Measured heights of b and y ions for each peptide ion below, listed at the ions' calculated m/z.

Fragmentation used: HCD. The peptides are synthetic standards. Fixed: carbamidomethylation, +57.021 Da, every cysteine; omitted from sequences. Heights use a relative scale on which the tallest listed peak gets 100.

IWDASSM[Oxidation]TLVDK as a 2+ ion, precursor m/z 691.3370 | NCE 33
147.113 = 100 = y1+
262.140 = 27 = y2+
300.171 = 32 = b2+
361.208 = 23 = y3+
415.198 = 22 = b3+
809.407 = 21 = y7+
967.477 = 46 = y9+
1082.503 = 27 = y10+

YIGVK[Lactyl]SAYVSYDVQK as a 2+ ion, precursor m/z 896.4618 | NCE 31
147.113 = 63 = y1+
275.171 = 41 = y2+
277.155 = 98 = b2+
334.176 = 100 = b3+
374.240 = 50 = y3+
396.219 = 6 = b7++
489.267 = 20 = y4+
633.361 = 7 = b5+
652.330 = 58 = y5+
652.332 = 58 = b11++
720.393 = 5 = b6+
759.380 = 10 = b13++
823.409 = 11 = b14++
838.430 = 76 = y7+
1001.494 = 36 = y8+
1072.531 = 42 = y9+
1159.563 = 42 = y10+
1359.679 = 31 = y11+
1458.747 = 5 = y12+
1515.769 = 33 = y13+

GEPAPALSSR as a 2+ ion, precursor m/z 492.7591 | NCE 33
175.119 = 12 = y1+
187.071 = 9 = b2+
262.151 = 1 = y2+
284.124 = 7 = b3+
315.682 = 63 = y6++
349.183 = 7 = y3+
351.201 = 4 = y7++
355.161 = 3 = b4+
399.727 = 7 = y8++
462.267 = 12 = y4+
533.304 = 14 = y5+
630.357 = 100 = y6+
636.335 = 1 = b7+
701.394 = 14 = y7+
723.367 = 3 = b8+
798.447 = 39 = y8+

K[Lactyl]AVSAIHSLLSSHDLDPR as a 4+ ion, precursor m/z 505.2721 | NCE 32
175.119 = 11 = y1+
250.645 = 1 = y4++
272.172 = 100 = y2+
371.229 = 6 = b3+
376.688 = 1 = y6++
387.199 = 1 = y3+
390.224 = 3 = b7++
433.740 = 3 = b8++
459.569 = 1 = y12+++
468.593 = 1 = b13+++
490.282 = 1 = b9++
500.283 = 1 = y4+
506.935 = 3 = b14+++
520.262 = 1 = y9++
529.298 = 2 = b5+
544.630 = 1 = b15+++
546.824 = 1 = b10++
549.953 = 1 = y15+++
576.804 = 1 = y10++
582.972 = 5 = b16+++
582.976 = 5 = y16+++
590.340 = 1 = b11++
615.310 = 3 = y5+
615.323 = 3 = b17+++
633.856 = 1 = b12++
642.382 = 3 = b6+
688.849 = 8 = y12++
702.386 = 2 = b13++
745.392 = 1 = y13++
752.369 = 1 = y6+
779.441 = 1 = b7+
780.910 = 1 = y14++
824.426 = 1 = y15++
839.401 = 1 = y7+
866.473 = 1 = b8+
926.433 = 1 = y8+
979.557 = 1 = b9+
1039.517 = 1 = y9+
1239.633 = 1 = y11+
1376.692 = 1 = y12+

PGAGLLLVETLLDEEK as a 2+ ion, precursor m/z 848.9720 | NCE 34
147.113 = 28 = y1+
155.081 = 44 = b2+
226.119 = 57 = b3+
276.155 = 17 = y2+
283.140 = 75 = b4+
396.224 = 100 = b5+
405.198 = 18 = y3+
509.308 = 66 = b6+
520.225 = 40 = y4+
622.392 = 37 = b7+
633.309 = 35 = y5+
721.461 = 21 = b8+
746.393 = 20 = y6+
847.441 = 33 = y7+
951.551 = 8 = b10+
976.483 = 54 = y8+
1075.552 = 88 = y9+
1188.636 = 94 = y10+
1292.746 = 7 = b13+
1301.720 = 75 = y11+
1414.804 = 7 = y12+
1471.825 = 12 = y13+
1542.863 = 7 = y14+
1599.884 = 13 = y15+